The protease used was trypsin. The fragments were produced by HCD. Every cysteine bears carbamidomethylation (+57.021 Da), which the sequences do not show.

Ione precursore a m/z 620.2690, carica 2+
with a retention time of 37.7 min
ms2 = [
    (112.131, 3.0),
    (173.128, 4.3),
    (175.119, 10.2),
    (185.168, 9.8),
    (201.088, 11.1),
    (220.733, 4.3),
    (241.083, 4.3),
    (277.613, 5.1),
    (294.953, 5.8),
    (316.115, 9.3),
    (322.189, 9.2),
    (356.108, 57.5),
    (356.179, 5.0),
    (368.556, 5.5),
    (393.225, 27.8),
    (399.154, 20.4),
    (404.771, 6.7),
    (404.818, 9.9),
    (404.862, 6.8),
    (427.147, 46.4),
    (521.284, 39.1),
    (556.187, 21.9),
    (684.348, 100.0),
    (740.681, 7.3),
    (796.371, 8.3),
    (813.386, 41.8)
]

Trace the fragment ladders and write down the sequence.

Charge 2+ and m/z 620.2690 put the neutral mass of the precursor at 1238.523 Da.

Here is the y series, read from the C-terminus and starting from water plus a proton (19.018):
y1 175.119: +156.101 = R
y2 322.189: +147.070 = F
y3 393.225: +71.036 = A
y4 521.284: +128.059 = Q
y5 684.348: +163.064 = Y
y6 813.386: +129.038 = E
From the final y ion to the full peptide (MH+): 426.14 = a stretch that the mass alone does not identify

b series, N-terminal end first, starting from the mass of a proton (1.007):
b? 241.083: +240.076 = a stretch that the mass alone does not identify
b? 356.108: +115.025 = D
b? 427.147: +71.039 = A
b? 556.187: +129.040 = E

These steps get as far as <240.076>DAEYQAFR, leaving the gaps open.

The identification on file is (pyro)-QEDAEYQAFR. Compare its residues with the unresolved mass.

240.076 Da is (pyro)-QE, whose residues add up to 240.075.
Total: 1238.520 Da calculated, 1238.523 Da from the precursor.

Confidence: 99%
Fragment matches: 175.119 [y1] | 322.189 [y2] | 393.225 [y3] | 521.284 [y4] | 684.348 [y5] | 813.386 [y6] | 241.083 [b2] | 356.108 [b3] | 427.147 [b4] | 556.187 [b5] | 796.371 [y6-NH3] | 399.154 [a4] | 201.088 [internal-AE] | 316.115 [internal-EDA]